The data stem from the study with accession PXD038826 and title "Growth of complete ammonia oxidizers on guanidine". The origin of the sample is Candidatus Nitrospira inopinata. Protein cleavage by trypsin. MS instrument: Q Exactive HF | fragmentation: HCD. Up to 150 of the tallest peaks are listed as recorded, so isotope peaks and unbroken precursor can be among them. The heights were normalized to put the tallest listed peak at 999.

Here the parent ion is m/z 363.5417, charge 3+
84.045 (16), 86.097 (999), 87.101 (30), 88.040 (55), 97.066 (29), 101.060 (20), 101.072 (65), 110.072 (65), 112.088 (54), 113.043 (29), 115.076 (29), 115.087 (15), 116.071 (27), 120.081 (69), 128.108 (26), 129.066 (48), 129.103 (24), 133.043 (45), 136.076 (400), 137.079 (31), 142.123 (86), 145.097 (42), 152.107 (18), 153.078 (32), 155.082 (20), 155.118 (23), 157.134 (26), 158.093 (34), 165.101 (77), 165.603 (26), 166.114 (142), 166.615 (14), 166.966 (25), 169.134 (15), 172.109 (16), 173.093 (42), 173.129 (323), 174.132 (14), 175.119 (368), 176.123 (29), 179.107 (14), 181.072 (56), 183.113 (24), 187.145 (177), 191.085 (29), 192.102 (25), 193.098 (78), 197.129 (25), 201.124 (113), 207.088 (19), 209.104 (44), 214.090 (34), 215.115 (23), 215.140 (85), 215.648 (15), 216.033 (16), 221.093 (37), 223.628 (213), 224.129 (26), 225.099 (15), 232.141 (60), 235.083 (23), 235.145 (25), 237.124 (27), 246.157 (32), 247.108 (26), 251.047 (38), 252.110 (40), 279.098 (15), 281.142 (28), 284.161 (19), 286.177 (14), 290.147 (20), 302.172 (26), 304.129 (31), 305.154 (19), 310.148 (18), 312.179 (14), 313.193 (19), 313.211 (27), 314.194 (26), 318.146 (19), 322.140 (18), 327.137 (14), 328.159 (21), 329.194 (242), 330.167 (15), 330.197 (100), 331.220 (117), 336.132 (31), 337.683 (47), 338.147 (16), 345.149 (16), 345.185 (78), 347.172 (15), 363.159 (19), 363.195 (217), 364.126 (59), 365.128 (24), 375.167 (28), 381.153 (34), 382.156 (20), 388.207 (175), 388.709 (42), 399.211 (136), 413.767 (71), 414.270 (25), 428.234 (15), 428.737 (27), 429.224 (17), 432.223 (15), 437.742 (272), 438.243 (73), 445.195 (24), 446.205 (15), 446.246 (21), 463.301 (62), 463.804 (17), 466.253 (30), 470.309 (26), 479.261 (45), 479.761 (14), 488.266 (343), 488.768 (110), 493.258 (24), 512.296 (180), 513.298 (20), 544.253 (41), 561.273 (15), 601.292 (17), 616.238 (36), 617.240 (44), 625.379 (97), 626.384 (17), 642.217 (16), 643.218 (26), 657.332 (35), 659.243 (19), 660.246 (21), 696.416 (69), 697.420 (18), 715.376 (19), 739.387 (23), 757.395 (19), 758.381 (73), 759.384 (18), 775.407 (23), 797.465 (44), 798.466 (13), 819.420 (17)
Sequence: ITVTLN[+0.9840]DRR (firm)
Modified residues: deamidation on N6 | Monoisotopic mass: 1087.5986 Da | Precursor error: +4.3 ppm | Explained intensity: 50% | Bonds covered: 8 of 8 | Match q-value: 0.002 | Source protein: Protease Do (degP, A0A0S4KWP4) | Position in protein: 142-150 | Order not shown by the fragments: none
Ions assigned:
86.097  L/I immonium
175.119  y1
488.266  y8^2
173.129  int. TV-28
437.742  y7^2
223.628  y3^2
187.145  a2
388.207  y6^2
166.114  y2^2
331.220  y2
201.124  int. TV
488.768  y8^2+i
215.140  b2
438.243  y7^2+i
88.040  D immonium
112.088  R-17 immonium
337.683  y5^2
479.261  y8-18^2
388.709  y6^2+i
544.253  y4-17
657.332  y5-17
158.093  y1-17
87.101  L/I immonium+i
176.123  y1+i
281.142  y4^2
313.211  y2-18
428.737  y7-18^2
314.194  y2-17
302.172  int. TVT
224.129  y3^2+i
197.129  b2-18
183.113  int. TV-18
445.195  int. TLN[+0.9840]D
775.407  y6
215.115  y3-17^2
446.246  y3
284.161  int. TVT-18
757.395  y6-18
429.224  y3-17
428.234  y3-18
330.167  int. TLN[+0.9840]
561.273  y4
174.132  int. TV-28+i
479.761  y8-18^2+i
166.615  y2^2+i